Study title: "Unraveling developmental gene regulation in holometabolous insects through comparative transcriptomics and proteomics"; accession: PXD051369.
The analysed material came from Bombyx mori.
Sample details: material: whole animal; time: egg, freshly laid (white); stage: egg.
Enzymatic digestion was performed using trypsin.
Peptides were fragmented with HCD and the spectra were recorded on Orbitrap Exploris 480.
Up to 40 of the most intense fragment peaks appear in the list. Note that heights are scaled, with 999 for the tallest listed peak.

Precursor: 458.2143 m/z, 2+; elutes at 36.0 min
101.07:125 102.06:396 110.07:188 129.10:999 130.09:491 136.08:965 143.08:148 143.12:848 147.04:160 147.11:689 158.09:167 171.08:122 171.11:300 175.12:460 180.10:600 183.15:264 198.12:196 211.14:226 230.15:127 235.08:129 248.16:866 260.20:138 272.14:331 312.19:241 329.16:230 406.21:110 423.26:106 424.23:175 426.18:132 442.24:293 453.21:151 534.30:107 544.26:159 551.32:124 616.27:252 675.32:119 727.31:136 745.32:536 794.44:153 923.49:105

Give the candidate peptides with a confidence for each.
AVEYYDR - 98%

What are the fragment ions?
102.06 immonium E, 136.08 immonium Y, 143.12 a2, 158.09 y1-17, 171.11 b2, 175.12 y1, 272.14 y2-18, 453.21 y3, 616.27 y4, 727.31 y5-18, 745.32 y5